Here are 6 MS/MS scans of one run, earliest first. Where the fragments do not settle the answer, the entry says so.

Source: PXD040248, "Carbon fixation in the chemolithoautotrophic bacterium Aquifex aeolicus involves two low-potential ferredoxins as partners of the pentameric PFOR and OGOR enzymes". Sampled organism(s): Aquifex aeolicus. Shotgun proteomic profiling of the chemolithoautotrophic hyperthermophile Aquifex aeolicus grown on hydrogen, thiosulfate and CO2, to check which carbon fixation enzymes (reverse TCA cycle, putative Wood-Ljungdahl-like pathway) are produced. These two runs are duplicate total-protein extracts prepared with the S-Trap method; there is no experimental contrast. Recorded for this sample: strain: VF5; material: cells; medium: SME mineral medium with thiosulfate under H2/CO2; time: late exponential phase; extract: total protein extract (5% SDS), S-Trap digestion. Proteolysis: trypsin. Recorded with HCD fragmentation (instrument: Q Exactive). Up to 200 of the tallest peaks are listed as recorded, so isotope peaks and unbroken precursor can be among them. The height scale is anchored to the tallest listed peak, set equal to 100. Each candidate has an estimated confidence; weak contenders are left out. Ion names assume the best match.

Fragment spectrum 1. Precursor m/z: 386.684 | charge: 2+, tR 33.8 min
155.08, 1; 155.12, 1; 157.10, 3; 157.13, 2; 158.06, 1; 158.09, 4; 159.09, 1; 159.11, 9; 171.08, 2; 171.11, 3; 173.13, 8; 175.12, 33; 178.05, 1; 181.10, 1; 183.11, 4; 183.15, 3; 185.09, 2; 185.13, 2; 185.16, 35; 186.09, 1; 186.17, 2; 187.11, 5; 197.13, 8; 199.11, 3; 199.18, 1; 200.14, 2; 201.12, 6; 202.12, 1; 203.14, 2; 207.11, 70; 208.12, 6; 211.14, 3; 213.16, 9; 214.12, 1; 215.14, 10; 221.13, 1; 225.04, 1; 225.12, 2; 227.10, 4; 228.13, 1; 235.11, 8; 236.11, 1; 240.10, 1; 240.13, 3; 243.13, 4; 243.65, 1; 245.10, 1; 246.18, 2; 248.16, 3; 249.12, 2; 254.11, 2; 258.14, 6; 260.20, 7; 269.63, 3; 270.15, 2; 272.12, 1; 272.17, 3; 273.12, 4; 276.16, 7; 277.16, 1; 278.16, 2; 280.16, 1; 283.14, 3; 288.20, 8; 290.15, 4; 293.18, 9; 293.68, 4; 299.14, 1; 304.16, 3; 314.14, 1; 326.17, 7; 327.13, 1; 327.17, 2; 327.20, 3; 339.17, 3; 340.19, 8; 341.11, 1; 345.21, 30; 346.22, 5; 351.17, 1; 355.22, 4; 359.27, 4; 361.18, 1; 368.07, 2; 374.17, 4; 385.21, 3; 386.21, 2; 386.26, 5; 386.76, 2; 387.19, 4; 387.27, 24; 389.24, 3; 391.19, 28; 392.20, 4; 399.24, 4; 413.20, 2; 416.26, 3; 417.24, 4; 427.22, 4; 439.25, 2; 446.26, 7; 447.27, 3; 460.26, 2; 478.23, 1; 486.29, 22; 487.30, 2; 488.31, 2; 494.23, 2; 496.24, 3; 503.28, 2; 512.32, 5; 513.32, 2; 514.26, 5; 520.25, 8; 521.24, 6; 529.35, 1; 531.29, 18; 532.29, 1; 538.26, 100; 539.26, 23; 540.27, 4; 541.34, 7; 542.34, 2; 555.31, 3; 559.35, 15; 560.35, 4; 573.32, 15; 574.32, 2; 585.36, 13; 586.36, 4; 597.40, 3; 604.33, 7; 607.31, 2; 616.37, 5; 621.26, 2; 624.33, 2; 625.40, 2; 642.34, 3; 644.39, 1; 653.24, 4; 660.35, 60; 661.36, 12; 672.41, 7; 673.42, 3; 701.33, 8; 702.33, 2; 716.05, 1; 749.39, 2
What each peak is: -
ID: not identified
Part of the spectrum fits: ISSPLEK (2+, m/z 387.22): b2+ 201.12, y2+ 276.16, b4+ 385.21, y3+ 389.24, y4+ 486.29, y5+ 573.32, y6+ 660.35

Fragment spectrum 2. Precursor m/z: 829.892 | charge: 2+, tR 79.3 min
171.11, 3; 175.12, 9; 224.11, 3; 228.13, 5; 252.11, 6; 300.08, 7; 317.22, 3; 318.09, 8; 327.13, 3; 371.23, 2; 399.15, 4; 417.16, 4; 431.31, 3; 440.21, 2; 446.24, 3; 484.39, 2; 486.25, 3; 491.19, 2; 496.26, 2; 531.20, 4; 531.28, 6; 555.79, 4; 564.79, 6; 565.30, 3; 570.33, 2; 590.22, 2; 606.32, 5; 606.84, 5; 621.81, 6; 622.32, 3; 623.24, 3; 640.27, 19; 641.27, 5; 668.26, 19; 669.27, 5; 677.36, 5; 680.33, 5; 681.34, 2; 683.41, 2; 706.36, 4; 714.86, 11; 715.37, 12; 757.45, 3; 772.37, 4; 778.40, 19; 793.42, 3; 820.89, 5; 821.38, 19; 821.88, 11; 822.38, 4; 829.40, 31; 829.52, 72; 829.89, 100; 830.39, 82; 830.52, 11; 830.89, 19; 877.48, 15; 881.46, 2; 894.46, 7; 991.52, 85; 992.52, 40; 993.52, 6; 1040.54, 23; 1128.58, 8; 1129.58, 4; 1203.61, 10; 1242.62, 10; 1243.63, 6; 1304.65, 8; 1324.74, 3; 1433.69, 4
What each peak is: -
ID: not identified

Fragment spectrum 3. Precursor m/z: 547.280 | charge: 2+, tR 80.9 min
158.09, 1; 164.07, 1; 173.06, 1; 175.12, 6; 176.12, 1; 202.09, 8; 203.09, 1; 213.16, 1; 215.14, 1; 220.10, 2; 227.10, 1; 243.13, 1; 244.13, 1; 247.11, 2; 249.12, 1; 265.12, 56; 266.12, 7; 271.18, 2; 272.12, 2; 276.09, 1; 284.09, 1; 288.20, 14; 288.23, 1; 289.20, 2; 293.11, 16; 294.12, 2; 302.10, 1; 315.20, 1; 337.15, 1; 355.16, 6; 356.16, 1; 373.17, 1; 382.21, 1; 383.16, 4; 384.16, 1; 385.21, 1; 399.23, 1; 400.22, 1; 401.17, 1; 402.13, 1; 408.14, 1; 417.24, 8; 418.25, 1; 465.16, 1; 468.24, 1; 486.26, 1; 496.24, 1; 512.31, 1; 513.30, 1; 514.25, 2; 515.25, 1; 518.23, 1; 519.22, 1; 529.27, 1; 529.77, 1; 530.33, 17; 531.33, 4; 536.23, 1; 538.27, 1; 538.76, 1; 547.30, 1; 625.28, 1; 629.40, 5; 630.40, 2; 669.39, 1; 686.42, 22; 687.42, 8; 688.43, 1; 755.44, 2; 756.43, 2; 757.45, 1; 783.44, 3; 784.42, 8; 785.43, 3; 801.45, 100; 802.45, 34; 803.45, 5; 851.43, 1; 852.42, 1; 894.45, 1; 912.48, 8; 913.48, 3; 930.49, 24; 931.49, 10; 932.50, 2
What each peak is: -
ID: none found

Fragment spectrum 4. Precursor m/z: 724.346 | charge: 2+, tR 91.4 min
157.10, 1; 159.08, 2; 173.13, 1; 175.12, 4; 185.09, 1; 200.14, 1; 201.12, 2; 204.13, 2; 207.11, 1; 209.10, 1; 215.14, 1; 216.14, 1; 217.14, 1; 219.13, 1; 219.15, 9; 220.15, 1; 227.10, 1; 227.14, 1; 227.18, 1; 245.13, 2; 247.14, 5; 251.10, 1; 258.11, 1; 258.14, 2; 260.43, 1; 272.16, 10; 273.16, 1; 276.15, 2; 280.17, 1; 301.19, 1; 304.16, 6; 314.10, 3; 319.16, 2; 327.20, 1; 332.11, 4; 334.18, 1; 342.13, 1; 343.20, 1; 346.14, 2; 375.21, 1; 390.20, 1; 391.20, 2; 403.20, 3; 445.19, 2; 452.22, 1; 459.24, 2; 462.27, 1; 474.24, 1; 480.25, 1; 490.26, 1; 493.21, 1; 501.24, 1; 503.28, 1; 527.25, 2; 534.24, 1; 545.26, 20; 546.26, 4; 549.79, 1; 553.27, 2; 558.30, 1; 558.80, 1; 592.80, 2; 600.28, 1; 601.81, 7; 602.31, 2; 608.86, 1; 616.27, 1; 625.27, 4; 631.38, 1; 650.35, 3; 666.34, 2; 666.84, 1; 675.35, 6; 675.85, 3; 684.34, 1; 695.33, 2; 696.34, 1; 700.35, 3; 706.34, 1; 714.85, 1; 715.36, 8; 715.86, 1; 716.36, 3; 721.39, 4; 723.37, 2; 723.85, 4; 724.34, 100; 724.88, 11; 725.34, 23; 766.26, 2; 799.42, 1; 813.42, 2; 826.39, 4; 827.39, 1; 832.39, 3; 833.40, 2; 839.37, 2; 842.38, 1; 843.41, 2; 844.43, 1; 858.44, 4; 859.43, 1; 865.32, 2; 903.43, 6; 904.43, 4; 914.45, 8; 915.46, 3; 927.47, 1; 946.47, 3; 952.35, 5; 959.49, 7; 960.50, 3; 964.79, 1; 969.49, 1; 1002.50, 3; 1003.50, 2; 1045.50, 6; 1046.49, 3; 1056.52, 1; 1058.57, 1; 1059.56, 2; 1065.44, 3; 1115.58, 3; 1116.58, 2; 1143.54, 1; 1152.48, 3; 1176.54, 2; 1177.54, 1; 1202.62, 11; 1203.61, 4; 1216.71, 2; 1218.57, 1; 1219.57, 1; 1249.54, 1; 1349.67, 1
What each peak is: -
ID: unassigned
Part of the spectrum fits: VFSGVTHAFLNEK (2+, m/z 724.88): b2+ 247.14, y2+ 276.15, y3+ 390.20, b4+ 391.20, b5+ 490.26, y4+ 503.28, y5+ 650.35, y6+ 721.39, y7+ 858.44, b9+ 946.47, y8+ 959.49, y9+ 1058.57, b10+ 1059.56, y11+ 1202.62

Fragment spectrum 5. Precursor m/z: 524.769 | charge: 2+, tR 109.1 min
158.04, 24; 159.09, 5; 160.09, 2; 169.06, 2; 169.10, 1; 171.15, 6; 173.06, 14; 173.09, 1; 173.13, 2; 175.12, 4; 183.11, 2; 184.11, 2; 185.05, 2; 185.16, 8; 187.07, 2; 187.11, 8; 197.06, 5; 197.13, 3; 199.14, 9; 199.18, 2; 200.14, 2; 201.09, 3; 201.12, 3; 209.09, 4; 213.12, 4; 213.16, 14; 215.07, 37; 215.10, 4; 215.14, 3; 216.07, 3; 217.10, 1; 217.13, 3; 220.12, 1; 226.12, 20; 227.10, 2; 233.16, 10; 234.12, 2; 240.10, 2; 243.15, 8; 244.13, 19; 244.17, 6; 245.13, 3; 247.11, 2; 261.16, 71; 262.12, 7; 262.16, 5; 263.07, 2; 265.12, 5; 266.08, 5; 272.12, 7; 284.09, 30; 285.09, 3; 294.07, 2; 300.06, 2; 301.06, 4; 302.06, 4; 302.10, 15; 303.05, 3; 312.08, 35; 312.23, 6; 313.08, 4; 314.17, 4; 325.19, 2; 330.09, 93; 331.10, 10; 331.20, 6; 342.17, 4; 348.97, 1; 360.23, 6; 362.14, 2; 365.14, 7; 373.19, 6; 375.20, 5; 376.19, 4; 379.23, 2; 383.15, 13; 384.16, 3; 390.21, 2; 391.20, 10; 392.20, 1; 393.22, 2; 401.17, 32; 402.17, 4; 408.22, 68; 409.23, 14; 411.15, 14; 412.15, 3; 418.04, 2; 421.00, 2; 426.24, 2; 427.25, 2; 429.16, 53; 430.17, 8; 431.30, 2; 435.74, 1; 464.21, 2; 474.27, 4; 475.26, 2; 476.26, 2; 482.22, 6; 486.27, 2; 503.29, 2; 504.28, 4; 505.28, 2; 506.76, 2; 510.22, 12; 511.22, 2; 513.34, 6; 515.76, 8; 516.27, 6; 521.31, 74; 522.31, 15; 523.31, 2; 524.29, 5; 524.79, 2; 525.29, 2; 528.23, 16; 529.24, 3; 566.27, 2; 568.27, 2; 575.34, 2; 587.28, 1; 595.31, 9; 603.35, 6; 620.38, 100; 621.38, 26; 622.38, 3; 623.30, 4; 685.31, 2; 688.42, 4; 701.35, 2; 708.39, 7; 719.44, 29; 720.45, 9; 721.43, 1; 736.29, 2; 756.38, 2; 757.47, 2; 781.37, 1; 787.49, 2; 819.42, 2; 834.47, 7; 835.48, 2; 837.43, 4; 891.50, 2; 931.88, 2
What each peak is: -
ID: unknown

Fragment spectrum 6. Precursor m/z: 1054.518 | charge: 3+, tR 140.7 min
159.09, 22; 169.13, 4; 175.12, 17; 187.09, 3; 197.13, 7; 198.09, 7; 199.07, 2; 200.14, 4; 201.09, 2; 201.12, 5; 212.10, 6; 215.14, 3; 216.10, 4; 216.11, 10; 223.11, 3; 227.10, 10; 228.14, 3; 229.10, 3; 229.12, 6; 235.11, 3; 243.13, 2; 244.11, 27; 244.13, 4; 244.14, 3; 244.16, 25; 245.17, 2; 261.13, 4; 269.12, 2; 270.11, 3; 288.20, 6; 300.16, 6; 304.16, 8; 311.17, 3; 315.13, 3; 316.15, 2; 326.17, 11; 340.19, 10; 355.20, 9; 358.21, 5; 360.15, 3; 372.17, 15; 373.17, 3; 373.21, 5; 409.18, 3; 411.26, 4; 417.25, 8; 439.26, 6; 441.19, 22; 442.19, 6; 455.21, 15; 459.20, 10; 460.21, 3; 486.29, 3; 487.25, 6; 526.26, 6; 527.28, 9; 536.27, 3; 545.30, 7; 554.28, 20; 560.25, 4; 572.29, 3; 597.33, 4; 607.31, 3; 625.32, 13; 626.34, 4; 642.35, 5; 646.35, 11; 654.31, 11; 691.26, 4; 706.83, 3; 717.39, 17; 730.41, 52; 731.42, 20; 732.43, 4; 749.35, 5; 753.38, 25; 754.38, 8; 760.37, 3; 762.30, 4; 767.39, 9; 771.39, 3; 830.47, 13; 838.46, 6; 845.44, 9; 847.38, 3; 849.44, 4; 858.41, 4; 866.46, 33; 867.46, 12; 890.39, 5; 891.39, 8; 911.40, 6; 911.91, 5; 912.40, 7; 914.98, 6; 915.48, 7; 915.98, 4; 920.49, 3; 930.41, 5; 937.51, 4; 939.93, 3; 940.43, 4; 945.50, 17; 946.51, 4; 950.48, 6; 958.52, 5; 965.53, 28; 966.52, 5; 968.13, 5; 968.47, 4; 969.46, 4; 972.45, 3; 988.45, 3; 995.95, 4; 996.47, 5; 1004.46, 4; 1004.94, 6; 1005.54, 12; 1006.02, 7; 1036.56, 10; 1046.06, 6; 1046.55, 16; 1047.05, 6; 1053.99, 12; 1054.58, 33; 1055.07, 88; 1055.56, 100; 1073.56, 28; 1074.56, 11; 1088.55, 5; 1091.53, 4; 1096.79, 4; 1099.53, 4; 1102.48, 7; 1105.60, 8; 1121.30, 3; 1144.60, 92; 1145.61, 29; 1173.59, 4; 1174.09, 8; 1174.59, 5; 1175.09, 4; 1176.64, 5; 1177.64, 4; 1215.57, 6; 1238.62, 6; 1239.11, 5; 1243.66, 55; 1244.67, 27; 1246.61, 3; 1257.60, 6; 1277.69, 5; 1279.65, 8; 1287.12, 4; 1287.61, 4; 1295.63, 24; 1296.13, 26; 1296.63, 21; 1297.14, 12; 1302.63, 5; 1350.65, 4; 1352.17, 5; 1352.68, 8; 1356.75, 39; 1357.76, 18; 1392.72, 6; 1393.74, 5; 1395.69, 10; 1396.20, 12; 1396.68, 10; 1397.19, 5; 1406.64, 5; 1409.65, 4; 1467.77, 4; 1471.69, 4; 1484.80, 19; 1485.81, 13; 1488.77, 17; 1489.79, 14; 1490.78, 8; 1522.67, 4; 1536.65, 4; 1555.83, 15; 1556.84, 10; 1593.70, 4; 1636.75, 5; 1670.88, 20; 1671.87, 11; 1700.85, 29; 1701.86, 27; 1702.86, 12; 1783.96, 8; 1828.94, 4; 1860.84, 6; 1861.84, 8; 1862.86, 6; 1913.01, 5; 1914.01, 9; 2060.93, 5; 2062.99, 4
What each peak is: -
ID: unknown
Part of the spectrum fits: VPELDAQLVAQDIATQIER (2+, m/z 1055.06): y1+ 175.12, b2+ 197.13, y2+ 304.16, b3+ 326.17, y3+ 417.25, b4+ 439.26, y4+ 545.30, b5+ 554.28, b6+ 625.32, y5+ 646.35, y6+ 717.39, b7+ 753.38, y7+ 830.47, b8+ 866.46, y8+ 945.50, b9+ 965.53, b10+ 1036.56, y9+ 1073.56, y10+ 1144.60, y11+ 1243.66, b12+ 1279.65, y12+ 1356.75, y13+ 1484.80, y15+ 1670.88, y16+ 1783.96, y17+ 1913.01